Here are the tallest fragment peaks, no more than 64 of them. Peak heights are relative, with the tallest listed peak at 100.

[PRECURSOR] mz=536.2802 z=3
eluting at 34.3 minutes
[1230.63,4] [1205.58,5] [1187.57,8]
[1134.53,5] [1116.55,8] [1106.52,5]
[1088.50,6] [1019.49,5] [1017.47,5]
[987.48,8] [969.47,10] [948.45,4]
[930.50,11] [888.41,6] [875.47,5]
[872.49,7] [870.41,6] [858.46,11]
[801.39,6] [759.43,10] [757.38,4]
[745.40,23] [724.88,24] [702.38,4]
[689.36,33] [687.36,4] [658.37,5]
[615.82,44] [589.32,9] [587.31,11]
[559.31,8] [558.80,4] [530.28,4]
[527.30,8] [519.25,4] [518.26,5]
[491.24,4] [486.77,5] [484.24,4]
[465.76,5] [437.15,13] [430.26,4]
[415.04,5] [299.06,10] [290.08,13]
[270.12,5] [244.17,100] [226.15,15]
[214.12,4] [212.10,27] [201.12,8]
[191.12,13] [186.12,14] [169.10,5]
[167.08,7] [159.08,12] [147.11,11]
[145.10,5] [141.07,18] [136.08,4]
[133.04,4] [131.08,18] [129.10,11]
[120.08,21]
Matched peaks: Imm-F (120.08), y1-H2O+ (129.10), a2+ (131.08), b2-H2O+ (141.07), y1+ (147.11), b2+ (159.08), b3-H2O+ (212.10), y2-H2O+ (226.15), y2+ (244.17), y4+ (430.26), y8++ (465.76), prec-H2O+++ (530.28), y9++ (558.80), y5+ (559.31), y10++ (587.31), y11++ (615.82), y6+ (658.37), y12++ (689.36), y13++ (724.88), y7+ (745.40), y11+ (1230.63)
Best hit: GTAFGGWK(+57.02)SVESVPK - 90%
Modified residues: carbamidomethylation on K8 | Formula: C73H111N19O22 | Error: +2.3 ppm | Matched intensity: 58% | Backbone bonds with an ion: 12 of 14 | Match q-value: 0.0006 | From protein: Alcohol dehydrogenase class-3 (Adh5, P28474) | Position in protein: 316-330 | Order taken from the database: G1-T2, S12-V13

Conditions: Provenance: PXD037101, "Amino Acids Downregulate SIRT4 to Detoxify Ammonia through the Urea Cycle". Derived from Mus musculus. Enzymatic digestion was performed using trypsin. The instrument in this experiment was Orbitrap Fusion Lumos; ions were fragmented by HCD.